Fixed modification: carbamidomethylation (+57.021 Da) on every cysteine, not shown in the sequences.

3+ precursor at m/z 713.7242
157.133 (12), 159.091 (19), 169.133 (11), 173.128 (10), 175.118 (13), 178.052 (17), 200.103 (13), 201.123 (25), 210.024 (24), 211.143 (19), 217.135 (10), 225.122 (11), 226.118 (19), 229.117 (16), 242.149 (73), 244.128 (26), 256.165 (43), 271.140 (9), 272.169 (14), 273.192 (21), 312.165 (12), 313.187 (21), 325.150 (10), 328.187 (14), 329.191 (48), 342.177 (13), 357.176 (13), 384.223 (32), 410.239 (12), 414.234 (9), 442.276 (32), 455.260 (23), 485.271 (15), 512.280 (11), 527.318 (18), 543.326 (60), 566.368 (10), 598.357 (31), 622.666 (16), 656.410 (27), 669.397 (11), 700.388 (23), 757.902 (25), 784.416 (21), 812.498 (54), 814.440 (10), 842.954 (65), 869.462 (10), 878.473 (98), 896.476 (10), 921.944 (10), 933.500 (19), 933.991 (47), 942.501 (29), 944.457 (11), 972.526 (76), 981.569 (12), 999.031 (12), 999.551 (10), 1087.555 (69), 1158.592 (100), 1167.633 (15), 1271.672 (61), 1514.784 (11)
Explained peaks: y11 = 1158.59; y17++ = 878.47; y9 = 972.53; int(LQ) = 242.15; y10 = 1087.56; y16++ = 842.95; y12 = 1271.67; y5 = 543.33; y8 = 812.50; y3 = 329.19; y18-NH3++ = 933.99; b3 = 256.17; b4 = 384.22; y4 = 442.28; y18++ = 942.50; y6 = 656.41; int(DK) = 244.13; y14++ = 757.90; int(ID-CO) = 201.12; b5 = 455.26; y13++ = 700.39; int(ALQ) = 313.19; y18-H2O++ = 933.50; int(ID) = 229.12; b12 = 1167.63; y2 = 272.17; int(QA) = 200.10; int(AGID) = 357.18; y1 = 175.12; b10 = 981.57; y3-NH3 = 312.17; y14 = 1514.78; b6 = 512.28; y17-H2O++ = 869.46; y15++ = 814.44; int(GIDK) = 414.23
Peptide: AALQAGIDKLADCVGLTLGPR
Conf.: secure
Monoisotopic mass: 2138.1518 Da

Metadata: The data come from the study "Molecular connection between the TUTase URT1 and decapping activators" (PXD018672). Sample organism: Arabidopsis thaliana. Protease used: trypsin.